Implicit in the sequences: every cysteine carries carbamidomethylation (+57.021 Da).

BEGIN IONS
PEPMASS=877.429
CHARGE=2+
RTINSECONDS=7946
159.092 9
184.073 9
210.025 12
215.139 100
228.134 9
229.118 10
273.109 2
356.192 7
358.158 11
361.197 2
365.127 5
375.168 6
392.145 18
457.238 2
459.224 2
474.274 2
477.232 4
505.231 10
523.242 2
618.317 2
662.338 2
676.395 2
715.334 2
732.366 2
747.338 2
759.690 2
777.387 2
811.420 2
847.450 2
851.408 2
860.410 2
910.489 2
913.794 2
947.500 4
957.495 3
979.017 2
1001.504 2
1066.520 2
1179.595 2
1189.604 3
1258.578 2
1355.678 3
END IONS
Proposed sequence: IDEFINQITTFGCPV (99%)
PTMs: only the fixed ones
Explained intensity: 70%
Order taken from the database: I1-D2, I8-G12, P14-V15
Peak identities:
215.139	y2
228.134	int IN
229.118	b2
356.192	int INQ
358.158	b3
365.127	int FGC
375.168	y3
392.145	int DEF
457.238	int NQIT
477.232	a4
505.231	b4
618.317	b5
715.334	b6-17
732.366	b6
860.410	b7

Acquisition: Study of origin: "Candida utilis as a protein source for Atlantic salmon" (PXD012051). The sample was taken from Salmo salar. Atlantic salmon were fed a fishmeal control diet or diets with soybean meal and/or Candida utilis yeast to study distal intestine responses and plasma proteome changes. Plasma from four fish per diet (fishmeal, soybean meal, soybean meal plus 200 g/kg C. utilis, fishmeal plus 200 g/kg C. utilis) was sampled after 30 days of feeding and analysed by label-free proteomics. Sample conditions: material: blood plasma. Cleavage enzyme: trypsin. The instrument used was Q Exactive.